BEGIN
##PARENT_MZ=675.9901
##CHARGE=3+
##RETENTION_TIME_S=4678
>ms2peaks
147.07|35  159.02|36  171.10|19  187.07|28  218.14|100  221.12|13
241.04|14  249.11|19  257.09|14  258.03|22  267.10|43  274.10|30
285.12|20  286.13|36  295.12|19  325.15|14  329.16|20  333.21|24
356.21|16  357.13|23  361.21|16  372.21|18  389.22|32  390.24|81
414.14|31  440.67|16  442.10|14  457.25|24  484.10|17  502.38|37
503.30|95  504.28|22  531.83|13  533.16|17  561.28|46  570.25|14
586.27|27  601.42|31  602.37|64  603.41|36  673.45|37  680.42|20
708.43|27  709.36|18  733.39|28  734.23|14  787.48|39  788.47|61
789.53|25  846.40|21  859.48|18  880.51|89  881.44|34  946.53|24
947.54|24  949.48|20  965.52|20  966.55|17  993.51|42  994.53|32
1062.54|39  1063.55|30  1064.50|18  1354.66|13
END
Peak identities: y1 (147.07); y2 (218.14); y3 (333.21); y4 (390.24); y5 (503.30); y6 (602.37); y7 (673.45); y8 (788.47); y9 (859.48); y10 (946.53); y15^2+ (733.39); b2 (295.12); b4 (561.28); b5 (708.43); b7 (880.51); b7^2+ (440.67); b8 (993.51); y4-H2O (372.21); b9-H2O (1062.54); b9-H2O^2+ (531.83); a2 (267.10); a8 (965.52); y5 iso1 (504.28); y8 iso1 (789.53); b7 iso1 (881.44); b8 iso1 (994.53); b9-H2O iso1 (1063.55)
Best candidate: FFEHFGDLSSADAVLGN[Deamidated]AK [very high, 98%]
Modifications: deamidation on N17
Share of listed intensity explained: 57%
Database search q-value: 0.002
Measured neutral mass: 2024.948 Da
Order taken from the database: E3-H4, G6-D7

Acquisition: Protein digestion was performed with trypsin. Fragmentation method: HCD. Fragments were measured at unit resolution, so match them within 0.5 m/z.